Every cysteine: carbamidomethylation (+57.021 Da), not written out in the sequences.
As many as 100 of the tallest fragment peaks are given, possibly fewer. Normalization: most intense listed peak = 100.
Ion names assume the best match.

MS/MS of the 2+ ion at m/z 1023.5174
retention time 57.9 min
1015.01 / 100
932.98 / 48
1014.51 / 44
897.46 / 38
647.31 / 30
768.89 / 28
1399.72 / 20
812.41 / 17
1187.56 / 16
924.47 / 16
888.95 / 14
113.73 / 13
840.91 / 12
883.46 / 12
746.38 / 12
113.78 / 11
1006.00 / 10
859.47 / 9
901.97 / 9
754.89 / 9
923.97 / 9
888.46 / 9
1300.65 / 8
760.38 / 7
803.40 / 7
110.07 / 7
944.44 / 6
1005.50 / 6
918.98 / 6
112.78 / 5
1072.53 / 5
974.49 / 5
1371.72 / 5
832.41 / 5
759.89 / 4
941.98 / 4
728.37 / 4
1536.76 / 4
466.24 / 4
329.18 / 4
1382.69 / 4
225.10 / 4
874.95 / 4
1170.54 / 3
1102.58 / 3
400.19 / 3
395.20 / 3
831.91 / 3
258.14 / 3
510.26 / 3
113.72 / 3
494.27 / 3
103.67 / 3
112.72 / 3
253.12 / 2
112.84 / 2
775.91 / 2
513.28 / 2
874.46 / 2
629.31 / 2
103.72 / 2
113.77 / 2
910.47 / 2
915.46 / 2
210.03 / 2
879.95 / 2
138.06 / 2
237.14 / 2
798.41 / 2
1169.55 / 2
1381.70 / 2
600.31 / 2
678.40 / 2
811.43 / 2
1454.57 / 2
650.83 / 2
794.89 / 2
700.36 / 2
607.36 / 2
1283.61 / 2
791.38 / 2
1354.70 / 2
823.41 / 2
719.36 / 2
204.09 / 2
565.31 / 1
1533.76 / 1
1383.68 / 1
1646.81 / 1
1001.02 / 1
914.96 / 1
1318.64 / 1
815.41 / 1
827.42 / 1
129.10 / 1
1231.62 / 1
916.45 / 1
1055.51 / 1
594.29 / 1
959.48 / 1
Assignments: y2 = 253.12; y5 = 510.26; y6 = 647.31; y7 = 746.38; y8 = 859.47; y9 = 974.49; y10 = 1102.58; y11 = 1231.62; y15 = 1533.76; y17(2+) = 901.97; y18(2+) = 959.48; b3 = 400.19; b4 = 513.28; b5 = 600.31; b7 = 728.37; b8 = 815.41; b9 = 944.44; b10 = 1072.53; b11 = 1187.56; b11(2+) = 594.29; b12 = 1300.65; b12(2+) = 650.83; b13 = 1399.72; b13(2+) = 700.36; b14 = 1536.76; b14(2+) = 768.89; b15(2+) = 812.41; b16(2+) = 840.91; b17(2+) = 897.46; b18(2+) = 932.98; y6-H2O = 629.31; b10-NH3 = 1055.51; b11-H2O = 1169.55; b11-NH3 = 1170.54; b12-NH3 = 1283.61; b13-H2O = 1381.70; b13-NH3 = 1382.69; b14-H2O(2+) = 759.89; b14-NH3(2+) = 760.38; b15-H2O(2+) = 803.40; b16-H2O(2+) = 831.91; b16-NH3(2+) = 832.41; b17-H2O(2+) = 888.46; b17-NH3(2+) = 888.95; b18-H2O(2+) = 923.97; b18-NH3(2+) = 924.47; a13 = 1371.72; prec-H2O(2+) = 1014.51; prec-NH3(2+) = 1015.01; int. HS = 225.10; int. VH = 237.14; int. EK = 258.14; int. ISGA = 329.18; int. HSGL = 395.20; imm H = 110.07
Plausible peptides:
  QDRISGASEKDIVHSGLAY | 99%
Monoisotopic mass: 2045.0178 Da | Error: +1.2 ppm | Matched intensity: 79% | From protein: Glutamate dehydrogenase 1, mitochondrial (GLUD1, P00367) | Protein's organism: Homo sapiens | Neutral mass: 2045.020 Da | Order not fixed by the main ion series: G6-A7

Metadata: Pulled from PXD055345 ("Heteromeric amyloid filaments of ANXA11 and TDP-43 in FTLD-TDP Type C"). The sample originates from Homo sapiens. Recorded for this sample: material: prefrontal cortex, sarkosyl-insoluble filament extract; clinical group: FTLD-TDP type C; extract: sarkosyl-insoluble, chymotrypsin digest; fraction: 2. The proteins underwent chymotrypsin digestion. Precursors were fragmented using HCD; instrument: Q Exactive Plus.